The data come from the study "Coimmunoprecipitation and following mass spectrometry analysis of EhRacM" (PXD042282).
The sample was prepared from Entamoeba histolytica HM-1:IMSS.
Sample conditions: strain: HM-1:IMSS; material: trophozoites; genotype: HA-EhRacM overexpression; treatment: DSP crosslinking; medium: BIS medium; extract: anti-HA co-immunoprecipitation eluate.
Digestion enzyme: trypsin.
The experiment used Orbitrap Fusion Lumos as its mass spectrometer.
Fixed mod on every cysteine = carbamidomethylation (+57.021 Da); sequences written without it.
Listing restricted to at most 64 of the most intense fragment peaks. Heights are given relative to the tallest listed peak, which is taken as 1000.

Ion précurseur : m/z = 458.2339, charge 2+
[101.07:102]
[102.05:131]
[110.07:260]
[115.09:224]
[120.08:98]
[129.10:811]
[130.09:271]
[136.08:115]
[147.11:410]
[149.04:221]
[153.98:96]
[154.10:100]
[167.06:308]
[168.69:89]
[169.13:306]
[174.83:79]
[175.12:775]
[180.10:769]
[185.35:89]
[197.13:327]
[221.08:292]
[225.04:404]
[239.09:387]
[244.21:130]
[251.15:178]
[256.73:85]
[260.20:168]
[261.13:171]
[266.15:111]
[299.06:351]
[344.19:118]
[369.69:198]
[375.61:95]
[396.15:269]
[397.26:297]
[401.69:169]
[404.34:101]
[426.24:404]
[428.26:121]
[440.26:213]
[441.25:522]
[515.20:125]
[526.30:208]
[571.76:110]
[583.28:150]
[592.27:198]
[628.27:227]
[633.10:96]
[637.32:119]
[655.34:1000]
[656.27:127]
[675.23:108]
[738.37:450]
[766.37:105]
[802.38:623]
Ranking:
1. LM[Oxidation]EEHLK, high, 99%
Molecular formula: C39H66N10O13S | Theoretical neutral mass: 914.4532 Da | Error: +0.1 ppm | Intensity explained: 49% | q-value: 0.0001 | Source protein: Ras guanine nucleotide exchange factor, putative (EHI_143100, C4MAJ3) | Precursor neutral mass: 914.453 Da | Order not shown by the fragments: none
Matched peaks: 147.11: y1+; 260.20: y2+; 397.26: y3+; 526.30: y4+; 655.34: y5+; 802.38: y6+; 401.69: y6++; 261.13: b2+; 656.27: b5+; 129.10: y1-H2O+; 130.09: y1-NH3+; 637.32: y5-H2O+; 738.37: y6-CH4SO+; 369.69: y6-CH4SO++; 197.13: b2-CH4SO+; 592.27: b5-CH4SO+; 628.27: a5+; 426.24: p-CH4SO++; 396.15: internal EEH; 102.05: imm. E; 110.07: imm. H